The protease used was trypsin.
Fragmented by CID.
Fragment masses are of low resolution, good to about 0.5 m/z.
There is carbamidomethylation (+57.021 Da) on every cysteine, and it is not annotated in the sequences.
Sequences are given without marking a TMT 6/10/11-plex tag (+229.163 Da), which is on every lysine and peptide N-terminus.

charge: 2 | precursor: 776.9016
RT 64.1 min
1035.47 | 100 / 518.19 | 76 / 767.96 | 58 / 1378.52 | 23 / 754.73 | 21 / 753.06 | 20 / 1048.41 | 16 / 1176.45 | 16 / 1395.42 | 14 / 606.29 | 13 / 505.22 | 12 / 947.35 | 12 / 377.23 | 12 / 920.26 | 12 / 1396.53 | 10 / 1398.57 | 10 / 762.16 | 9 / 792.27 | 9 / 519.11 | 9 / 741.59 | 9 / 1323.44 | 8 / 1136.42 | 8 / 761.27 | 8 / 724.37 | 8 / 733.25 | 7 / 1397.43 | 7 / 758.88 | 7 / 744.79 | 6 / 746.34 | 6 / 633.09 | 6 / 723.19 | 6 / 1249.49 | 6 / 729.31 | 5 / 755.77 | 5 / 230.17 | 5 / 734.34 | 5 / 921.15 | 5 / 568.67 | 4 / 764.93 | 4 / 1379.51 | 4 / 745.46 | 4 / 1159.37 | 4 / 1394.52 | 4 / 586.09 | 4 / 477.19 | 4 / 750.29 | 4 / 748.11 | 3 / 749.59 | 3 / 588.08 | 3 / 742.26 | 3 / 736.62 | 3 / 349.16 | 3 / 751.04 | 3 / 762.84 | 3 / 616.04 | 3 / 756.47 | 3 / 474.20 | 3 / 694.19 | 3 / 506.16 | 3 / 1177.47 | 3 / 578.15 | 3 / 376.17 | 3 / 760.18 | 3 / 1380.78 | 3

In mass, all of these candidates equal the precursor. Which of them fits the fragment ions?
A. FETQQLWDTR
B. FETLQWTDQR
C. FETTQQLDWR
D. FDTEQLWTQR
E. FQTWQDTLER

Answer: E

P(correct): 0.99
Marked peaks: 1035.47 [b6+], 518.19 [y4+], 767.96 [precursor-H2O++], 1378.52 [b9+], 1048.41 [y8+], 1176.45 [y9+], 606.29 [b3+], 505.22 [b2+], 947.35 [y7+], 377.23 [b1+], 920.26 [b5+], 792.27 [b4+], 519.11 [y4+ M+1], 1136.42 [b7+], 761.27 [y6+], 1249.49 [b8+], 921.15 [b5+ M+1], 1379.51 [b9+ M+1], 1159.37 [y9-NH3+], 477.19 [a2+], 349.16 [a1+], 474.20 [y7++], 506.16 [b2+ M+1], 1177.47 [y9+ M+1]